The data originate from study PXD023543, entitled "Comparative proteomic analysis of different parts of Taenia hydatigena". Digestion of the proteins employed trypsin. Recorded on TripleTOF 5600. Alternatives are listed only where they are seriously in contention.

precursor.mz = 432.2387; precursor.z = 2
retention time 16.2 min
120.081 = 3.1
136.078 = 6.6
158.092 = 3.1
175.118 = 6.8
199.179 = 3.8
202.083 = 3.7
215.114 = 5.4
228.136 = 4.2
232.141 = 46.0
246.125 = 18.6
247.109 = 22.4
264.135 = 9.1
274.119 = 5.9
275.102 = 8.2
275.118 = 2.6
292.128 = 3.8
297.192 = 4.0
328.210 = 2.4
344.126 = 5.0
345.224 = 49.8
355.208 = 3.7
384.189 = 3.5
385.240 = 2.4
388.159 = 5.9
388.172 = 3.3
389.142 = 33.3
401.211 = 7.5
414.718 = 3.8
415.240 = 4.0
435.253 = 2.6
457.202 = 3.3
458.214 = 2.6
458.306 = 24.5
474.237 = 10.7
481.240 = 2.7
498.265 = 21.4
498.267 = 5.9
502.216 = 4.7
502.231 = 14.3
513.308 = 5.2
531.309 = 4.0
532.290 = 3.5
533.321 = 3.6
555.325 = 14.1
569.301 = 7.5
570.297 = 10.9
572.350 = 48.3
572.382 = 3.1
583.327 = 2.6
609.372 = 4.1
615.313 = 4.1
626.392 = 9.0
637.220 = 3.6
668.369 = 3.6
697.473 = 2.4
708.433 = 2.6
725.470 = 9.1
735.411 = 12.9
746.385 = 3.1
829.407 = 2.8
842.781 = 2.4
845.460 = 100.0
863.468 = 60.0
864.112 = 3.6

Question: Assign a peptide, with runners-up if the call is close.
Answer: QYNLLGR, 99%

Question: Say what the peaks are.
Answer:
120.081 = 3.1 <?>
136.078 = 6.6 <?>
158.092 = 3.1 <y1-17>
175.118 = 6.8 <y1>
199.179 = 3.8 <?>
202.083 = 3.7 <?>
215.114 = 5.4 <y2-17>
228.136 = 4.2 <?>
232.141 = 46.0 <y2>
246.125 = 18.6 <?>
247.109 = 22.4 <?>
264.135 = 9.1 <a2>
274.119 = 5.9 <b2-18>
275.102 = 8.2 <b2-17>
275.118 = 2.6 <?>
292.128 = 3.8 <b2>
297.192 = 4.0 <?>
328.210 = 2.4 <?>
344.126 = 5.0 <?>
345.224 = 49.8 <y3>
355.208 = 3.7 <?>
384.189 = 3.5 <?>
385.240 = 2.4 <?>
388.159 = 5.9 <b3-18>
388.172 = 3.3 <?>
389.142 = 33.3 <b3-17>
401.211 = 7.5 <?>
414.718 = 3.8 <?>
415.240 = 4.0 <?>
435.253 = 2.6 <?>
457.202 = 3.3 <?>
458.214 = 2.6 <?>
458.306 = 24.5 <y4>
474.237 = 10.7 <?>
481.240 = 2.7 <?>
498.265 = 21.4 <?>
498.267 = 5.9 <?>
502.216 = 4.7 <?>
502.231 = 14.3 <b4-17>
513.308 = 5.2 <?>
531.309 = 4.0 <?>
532.290 = 3.5 <?>
533.321 = 3.6 <?>
555.325 = 14.1 <y5-17>
569.301 = 7.5 <?>
570.297 = 10.9 <?>
572.350 = 48.3 <y5>
572.382 = 3.1 <?>
583.327 = 2.6 <?>
609.372 = 4.1 <?>
615.313 = 4.1 <b5-17>
626.392 = 9.0 <?>
637.220 = 3.6 <?>
668.369 = 3.6 <?>
697.473 = 2.4 <?>
708.433 = 2.6 <?>
725.470 = 9.1 <?>
735.411 = 12.9 <y6>
746.385 = 3.1 <?>
829.407 = 2.8 <?>
842.781 = 2.4 <?>
845.460 = 100.0 <?>
863.468 = 60.0 <prec>
864.112 = 3.6 <?>